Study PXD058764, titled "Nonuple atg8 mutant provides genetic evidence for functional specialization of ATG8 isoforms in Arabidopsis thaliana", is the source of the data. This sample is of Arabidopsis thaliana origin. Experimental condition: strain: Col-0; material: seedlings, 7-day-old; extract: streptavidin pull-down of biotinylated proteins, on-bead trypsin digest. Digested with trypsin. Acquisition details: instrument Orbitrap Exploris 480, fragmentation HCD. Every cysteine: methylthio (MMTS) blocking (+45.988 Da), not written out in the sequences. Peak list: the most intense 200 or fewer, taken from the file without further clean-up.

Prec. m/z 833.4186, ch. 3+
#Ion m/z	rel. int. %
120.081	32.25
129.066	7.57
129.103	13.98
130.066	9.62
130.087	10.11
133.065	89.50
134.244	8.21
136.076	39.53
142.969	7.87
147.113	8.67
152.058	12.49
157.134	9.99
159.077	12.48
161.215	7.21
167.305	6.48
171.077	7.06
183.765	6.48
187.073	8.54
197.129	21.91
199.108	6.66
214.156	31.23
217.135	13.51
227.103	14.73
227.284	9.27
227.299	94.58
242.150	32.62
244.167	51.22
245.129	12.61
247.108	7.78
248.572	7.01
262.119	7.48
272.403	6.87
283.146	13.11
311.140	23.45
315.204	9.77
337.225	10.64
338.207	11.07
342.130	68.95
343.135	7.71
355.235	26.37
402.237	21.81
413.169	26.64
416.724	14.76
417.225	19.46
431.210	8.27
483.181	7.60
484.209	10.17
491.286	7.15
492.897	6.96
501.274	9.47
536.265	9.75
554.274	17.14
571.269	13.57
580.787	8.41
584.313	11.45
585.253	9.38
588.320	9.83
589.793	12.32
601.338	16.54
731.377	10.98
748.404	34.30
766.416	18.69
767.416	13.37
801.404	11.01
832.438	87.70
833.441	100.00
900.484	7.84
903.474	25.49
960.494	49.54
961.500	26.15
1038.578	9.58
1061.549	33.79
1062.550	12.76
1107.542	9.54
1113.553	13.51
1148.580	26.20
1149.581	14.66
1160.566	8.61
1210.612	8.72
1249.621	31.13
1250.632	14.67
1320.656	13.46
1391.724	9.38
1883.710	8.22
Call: QLIYTFPEDAATSTGAPFWSAPK
Probability correct: 90%
Runners-up: none found
Modified residues: none | Theoretical neutral mass: 2497.2165 Da | Mass error: +7.0 ppm | Share of listed intensity explained: 55% | Cleavages seen: 16 of 22 | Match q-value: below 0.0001
Labelled peaks:
m/z 147.11: y1
m/z 244.17: y2
m/z 315.20: y3
m/z 402.24: y4
m/z 588.32: y5
m/z 416.72: y7^2+
m/z 903.47: y8
m/z 960.49: y9
m/z 1061.55: y10
m/z 1148.58: y11
m/z 1320.66: y13
m/z 242.15: b2
m/z 355.24: b3
m/z 766.42: b6
m/z 1107.54: b9
m/z 1249.62: b11
m/z 129.10: y1-H2O
m/z 130.09: y1-NH3
m/z 337.23: b3-H2O
m/z 338.21: b3-NH3
m/z 501.27: b4-NH3
m/z 601.34: b5-H2O
m/z 748.40: b6-H2O
m/z 1160.57: b10-H2O
m/z 214.16: a2
m/z 129.07: internal GA
m/z 159.08: internal TG
m/z 187.07: internal DA
m/z 199.11: internal PE-CO
m/z 217.14: internal FP-CO
m/z 227.10: internal PE
m/z 245.13: internal FP
m/z 342.13: internal PED
m/z 413.17: internal PEDA
m/z 431.21: internal PFW
m/z 484.21: internal PEDAA
m/z 491.29: internal LIYT
m/z 585.25: internal PEDAAT
m/z 120.08: immonium F
m/z 136.08: immonium Y
m/z 343.14: internal PED M+1
m/z 767.42: b6 M+1
m/z 961.50: y9 M+1
m/z 1062.55: y10 M+1
m/z 1149.58: y11 M+1
m/z 1250.63: b11 M+1